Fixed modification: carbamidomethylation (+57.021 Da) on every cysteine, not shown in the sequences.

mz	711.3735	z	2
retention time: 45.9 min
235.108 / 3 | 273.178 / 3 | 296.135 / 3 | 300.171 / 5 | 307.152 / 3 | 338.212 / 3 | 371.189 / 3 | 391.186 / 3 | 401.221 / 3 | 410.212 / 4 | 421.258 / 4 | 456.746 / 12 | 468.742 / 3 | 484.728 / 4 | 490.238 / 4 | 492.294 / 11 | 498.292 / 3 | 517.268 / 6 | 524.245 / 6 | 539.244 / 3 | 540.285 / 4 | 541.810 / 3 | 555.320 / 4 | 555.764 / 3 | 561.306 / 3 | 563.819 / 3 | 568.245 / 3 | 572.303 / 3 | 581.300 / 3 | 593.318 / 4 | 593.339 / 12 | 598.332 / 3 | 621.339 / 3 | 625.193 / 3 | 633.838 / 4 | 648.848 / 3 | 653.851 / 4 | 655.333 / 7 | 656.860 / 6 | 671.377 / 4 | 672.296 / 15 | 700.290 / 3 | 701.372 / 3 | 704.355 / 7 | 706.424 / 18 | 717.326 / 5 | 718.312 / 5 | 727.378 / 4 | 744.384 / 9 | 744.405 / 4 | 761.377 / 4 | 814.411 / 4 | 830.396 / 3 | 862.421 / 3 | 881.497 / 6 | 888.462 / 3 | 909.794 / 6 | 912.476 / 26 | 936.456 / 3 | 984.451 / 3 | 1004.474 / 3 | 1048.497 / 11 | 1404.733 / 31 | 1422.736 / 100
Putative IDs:
* LFLWTGTNDGLGK (fairly high)
Mass error: -1.8 ppm; Backbone bonds with an ion: 5 of 12; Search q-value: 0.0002; Protein match: phospholipase C (CCNA_03126, A0A0H3CCF7); Protein positions: 180-192; Neutral mass: 1420.732 Da; Order not shown by the fragments: L1-F2, L3-W4, T7-D9, G10-K13
Fragment ions:
704.355: y_7
761.377: y_8
862.421: y_9
581.300: y_11^2+
1048.497: b_9

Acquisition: The sample was obtained from Caulobacter vibrioides NA1000. Recorded for this sample: strain: NA1000; medium: PYE. Protein digestion was performed with trypsin. Instrument used: timsTOF Pro.